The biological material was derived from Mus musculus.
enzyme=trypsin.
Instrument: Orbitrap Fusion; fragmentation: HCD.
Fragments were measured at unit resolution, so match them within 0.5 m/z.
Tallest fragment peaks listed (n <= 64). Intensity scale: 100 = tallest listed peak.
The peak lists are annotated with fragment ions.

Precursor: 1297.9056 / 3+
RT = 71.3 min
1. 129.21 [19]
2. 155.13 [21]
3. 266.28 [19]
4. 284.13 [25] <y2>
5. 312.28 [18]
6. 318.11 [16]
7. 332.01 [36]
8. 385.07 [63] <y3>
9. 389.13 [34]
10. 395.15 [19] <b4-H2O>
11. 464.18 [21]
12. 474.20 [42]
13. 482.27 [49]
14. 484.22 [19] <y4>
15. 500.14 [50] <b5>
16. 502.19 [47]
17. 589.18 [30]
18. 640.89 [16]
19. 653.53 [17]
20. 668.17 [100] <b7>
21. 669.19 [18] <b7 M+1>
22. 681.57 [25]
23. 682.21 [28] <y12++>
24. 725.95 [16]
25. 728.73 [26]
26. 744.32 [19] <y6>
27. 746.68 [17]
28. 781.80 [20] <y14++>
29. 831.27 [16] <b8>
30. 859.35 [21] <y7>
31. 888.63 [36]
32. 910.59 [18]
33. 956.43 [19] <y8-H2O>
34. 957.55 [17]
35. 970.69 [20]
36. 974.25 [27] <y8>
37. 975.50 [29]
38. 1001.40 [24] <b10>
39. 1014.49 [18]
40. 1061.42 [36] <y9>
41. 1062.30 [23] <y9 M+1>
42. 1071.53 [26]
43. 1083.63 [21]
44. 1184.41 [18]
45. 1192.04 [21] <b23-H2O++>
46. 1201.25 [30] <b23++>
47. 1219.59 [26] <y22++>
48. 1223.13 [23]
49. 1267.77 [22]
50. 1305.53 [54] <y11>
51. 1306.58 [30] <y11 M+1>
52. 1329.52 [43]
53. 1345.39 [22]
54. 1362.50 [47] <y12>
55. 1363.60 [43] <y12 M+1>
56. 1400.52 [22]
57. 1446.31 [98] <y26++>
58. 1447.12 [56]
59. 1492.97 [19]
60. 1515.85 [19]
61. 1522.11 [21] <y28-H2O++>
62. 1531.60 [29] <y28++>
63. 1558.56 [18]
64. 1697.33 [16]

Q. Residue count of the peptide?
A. Residues: 36.

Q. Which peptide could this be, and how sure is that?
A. (-17.03)-QATESPAYGIPLKDGSEQTDEEAEGPFSDDEMVTHK (confidence 99%)

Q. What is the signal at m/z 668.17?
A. At m/z 668.17: b7, corresponding to the first 7 residues (QATESPA), charge 1+.